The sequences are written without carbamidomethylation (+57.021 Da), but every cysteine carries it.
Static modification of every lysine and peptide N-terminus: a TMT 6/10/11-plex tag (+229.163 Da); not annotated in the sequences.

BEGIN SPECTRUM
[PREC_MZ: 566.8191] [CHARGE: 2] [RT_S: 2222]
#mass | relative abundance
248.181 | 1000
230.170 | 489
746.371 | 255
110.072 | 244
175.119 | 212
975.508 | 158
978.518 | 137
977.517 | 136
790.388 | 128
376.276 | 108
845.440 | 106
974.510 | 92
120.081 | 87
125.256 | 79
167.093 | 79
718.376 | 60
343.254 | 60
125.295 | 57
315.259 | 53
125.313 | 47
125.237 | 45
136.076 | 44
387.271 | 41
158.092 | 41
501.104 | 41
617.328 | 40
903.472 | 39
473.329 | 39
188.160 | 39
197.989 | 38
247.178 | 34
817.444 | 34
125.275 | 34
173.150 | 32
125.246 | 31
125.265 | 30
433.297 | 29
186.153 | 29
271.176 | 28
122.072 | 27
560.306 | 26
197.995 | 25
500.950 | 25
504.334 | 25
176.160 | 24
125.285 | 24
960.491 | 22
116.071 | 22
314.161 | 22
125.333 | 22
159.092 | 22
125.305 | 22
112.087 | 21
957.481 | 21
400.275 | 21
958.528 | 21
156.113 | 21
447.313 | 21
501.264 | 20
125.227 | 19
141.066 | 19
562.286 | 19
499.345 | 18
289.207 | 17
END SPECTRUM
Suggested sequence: IGCGEVIR
Est. probability: 99%
Mods: only the fixed ones
Formula: C45[13C]4H86N13[15N]O14S
Calculated monoisotopic mass: 1131.6273 Da
Mass error: -3.2 ppm
Bonds covered: 7 of 7
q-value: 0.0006
From protein: peptidylprolyl isomerase (FKBP-1A, G0XNX7)
Location: 51-58
Precursor neutral mass: 1131.624 Da
Annotated peaks: 112.087 -> imm(R-NH3), 158.092 -> y1-NH3, 175.119 -> y1, 230.170 -> cleaved tag, 271.176 -> y2-NH3, 315.259 -> a1, 343.254 -> b1, 387.271 -> y3, 400.275 -> b2, 560.306 -> b3, 617.328 -> b4, 718.376 -> a5, 746.371 -> b5, 790.388 -> y7, 817.444 -> a6, 845.440 -> b6, 958.528 -> b7

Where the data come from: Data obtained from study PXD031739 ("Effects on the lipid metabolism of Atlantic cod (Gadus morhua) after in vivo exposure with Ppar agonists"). In terms of species, the sample is from Gadus morhua. Experimental condition: material: liver. Digestion enzyme: trypsin. Note that the data were acquired on Q Exactive with HCD fragmentation.